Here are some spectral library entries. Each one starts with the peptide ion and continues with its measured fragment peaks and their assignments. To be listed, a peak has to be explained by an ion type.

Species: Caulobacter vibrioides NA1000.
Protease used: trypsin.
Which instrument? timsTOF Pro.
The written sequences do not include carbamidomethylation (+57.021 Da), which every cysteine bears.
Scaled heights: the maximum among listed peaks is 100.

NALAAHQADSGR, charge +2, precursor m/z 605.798
271.174/1 <a3>,
299.169/8 <b3>,
319.174/7 <y3>,
370.207/5 <b4>,
421.195/4 <y8++>,
434.196/3 <y4>,
505.233/8 <y5>,
550.309/3 <a6>,
578.304/4 <b6>,
596.786/8 <precursor-H2O++>,
616.272/3 <y6-NH3>,
633.292/18 <y6>,
770.357/6 <y7>,
841.391/5 <y8>,
875.396/1 <b9-NH3>,
892.420/3 <b9>,
912.428/15 <y9>,
1025.512/17 <y10>,
1096.550/4 <y11>,
1210.590/100 <precursor>
Confidence: 99%

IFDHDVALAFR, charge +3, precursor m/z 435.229
253.092/36 <int(DH)>,
376.193/10 <b3>,
393.222/66 <y3>,
400.157/23 <int(FDH)>,
464.747/24 <y8++>,
489.280/23 <y4-NH3>,
506.307/100 <y4>,
513.759/36 <y9-NH3++>,
515.187/50 <int(FDHD)>,
522.273/8 <y9++>,
560.309/10 <y5-NH3>,
577.340/94 <y5>,
628.268/46 <b5>,
659.382/11 <y6-NH3>,
676.413/79 <y6>,
727.349/15 <b6>,
791.436/82 <y7>,
928.512/14 <y8>
Confidence: 99%